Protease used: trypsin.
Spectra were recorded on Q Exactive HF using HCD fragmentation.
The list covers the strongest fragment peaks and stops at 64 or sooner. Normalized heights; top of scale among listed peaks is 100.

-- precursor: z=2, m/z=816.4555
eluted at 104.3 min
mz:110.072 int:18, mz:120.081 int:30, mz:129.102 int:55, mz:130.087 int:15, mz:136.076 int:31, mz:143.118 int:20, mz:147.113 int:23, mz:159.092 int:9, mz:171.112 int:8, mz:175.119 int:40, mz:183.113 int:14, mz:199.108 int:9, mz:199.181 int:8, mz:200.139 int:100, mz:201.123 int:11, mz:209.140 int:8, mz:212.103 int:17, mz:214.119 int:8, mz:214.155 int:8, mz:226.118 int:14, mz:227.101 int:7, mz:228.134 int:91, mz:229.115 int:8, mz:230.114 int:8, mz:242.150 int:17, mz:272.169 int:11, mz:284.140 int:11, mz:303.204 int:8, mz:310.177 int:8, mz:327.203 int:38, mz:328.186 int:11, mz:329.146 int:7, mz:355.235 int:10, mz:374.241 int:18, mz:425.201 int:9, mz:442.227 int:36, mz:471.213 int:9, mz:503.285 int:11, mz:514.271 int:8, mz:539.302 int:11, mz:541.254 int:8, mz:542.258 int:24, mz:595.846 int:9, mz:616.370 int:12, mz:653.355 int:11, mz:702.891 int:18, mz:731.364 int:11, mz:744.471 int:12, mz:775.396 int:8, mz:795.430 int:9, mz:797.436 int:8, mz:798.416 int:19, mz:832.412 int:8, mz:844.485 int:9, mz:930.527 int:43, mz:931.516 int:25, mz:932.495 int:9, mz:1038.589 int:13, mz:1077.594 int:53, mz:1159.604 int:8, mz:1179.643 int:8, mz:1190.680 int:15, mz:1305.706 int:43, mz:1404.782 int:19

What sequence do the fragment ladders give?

At charge 2+, a precursor m/z of 816.4555 gives a neutral mass of 1630.896 Da.

In the y series, reading runs from the C-terminus and begins at water plus a proton (19.018):
y1 147.113: +128.095 = K
y? 303.204: +156.091 = possibly R, or G + V (order not shown)
y? 374.241: +71.037 = A
y? 503.285: +129.044 = E
y? 616.370: +113.085 = L/I
y? 744.471: +128.101 = K
y? 930.527: +186.056 = possibly A + D, or E + G (order not shown)
y? 1077.594: +147.067 = F
y? 1190.680: +113.086 = L/I
y? 1305.706: +115.026 = D
y? 1404.782: +99.076 = V
From the last y ion to the intact peptide (MH+): 227.12 = possibly A + R, or L/I + N, or Q + V (order not shown)

b ladder as read from the N-terminus, with a proton (1.007) as the base:
b2 228.134: +227.127 = possibly A + R, or L/I + N, or Q + V (order not shown)
b3 327.203: +99.069 = V
b4 442.227: +115.024 = D

Result: [227.127 Da]VDLF[186.056 Da]KLEA[156.091 Da]K, incomplete where a mass is shown. Mass does not tell L from I, so L stands for either.

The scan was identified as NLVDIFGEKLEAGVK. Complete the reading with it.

The gap of 227.127 is NL, calculated 227.127.
The gap of 186.056 is GE, calculated 186.064.
The gap of 156.091 is GV, calculated 156.090.
Total: 1630.893 Da calculated, 1630.896 Da from the precursor.

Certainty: confident, 99%
Fragment ions: 120.08 is imm F, 129.10 is y1-H2O, 130.09 is y1-NH3, 147.11 is y1, 200.14 is a2, 228.13 is b2, 303.20 is y3, 310.18 is b3-NH3, 327.20 is b3, 328.19 is internal LVD, 374.24 is y4, 425.20 is b4-NH3, 442.23 is b4, 503.29 is y5, 539.30 is y10^2+, 595.85 is y11^2+, 616.37 is y6, 653.36 is y12^2+, 702.89 is y13^2+, 744.47 is y7, 930.53 is y9, 1077.59 is y10, 1190.68 is y11, 1305.71 is y12, 1404.78 is y13